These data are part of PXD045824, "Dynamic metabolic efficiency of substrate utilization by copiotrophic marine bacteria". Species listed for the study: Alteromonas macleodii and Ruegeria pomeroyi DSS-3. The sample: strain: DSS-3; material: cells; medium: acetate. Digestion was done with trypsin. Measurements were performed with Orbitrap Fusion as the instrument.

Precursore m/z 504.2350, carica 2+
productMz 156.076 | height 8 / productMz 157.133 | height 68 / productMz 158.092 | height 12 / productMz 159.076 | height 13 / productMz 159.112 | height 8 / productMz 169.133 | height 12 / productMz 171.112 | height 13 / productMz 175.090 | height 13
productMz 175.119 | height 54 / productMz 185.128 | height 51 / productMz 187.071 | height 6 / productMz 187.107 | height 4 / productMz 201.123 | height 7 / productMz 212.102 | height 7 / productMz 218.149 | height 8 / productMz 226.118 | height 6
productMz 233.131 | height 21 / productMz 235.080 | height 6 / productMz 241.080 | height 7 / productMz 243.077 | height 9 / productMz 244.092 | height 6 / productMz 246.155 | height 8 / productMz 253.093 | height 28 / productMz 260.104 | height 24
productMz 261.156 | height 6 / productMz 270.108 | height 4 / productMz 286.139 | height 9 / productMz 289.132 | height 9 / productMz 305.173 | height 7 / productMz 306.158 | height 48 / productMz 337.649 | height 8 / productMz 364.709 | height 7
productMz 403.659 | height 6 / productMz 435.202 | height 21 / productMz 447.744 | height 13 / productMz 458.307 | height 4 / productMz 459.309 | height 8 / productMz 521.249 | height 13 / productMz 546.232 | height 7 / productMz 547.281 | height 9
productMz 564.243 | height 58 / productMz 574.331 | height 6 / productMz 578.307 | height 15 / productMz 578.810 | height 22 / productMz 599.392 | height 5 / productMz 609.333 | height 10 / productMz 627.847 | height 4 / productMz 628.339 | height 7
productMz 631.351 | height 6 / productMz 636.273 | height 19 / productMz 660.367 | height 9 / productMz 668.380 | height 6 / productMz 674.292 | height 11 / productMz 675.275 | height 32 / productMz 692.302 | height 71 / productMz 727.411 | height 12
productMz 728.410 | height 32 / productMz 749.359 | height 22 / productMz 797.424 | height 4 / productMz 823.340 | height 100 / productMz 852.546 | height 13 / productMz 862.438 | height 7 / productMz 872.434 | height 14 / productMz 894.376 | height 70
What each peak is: a2 (157.133) | y1-NH3 (158.092) | y1 (175.119) | b2 (185.128) | int(MQ) (260.104) | y2-NH3 (289.132) | y2 (306.158) | y5-H2O++ (337.649) | y6-NH3++ (403.659) | y3 (435.202) | y4-H2O (546.232) | y4 (564.243) | y5-H2O (674.292) | y5-NH3 (675.275) | y5 (692.302) | y6 (823.340) | y7 (894.376)
Peptide call: LAMQEEMR
Confidence in the match: 0.99
Mods: none
Elemental formula: C40H70N12O14S2
Calculated mass: 1006.4576 Da
Error: -2.1 ppm
Backbone bonds with an ion: 7 of 7
From protein: tRNA uridine 5-carboxymethylaminomethyl modification enzyme MnmG (mnmG, Q5LWF3)
Position in protein: 105-112
Protein's organism: Ruegeria pomeroyi
Order taken from the database: none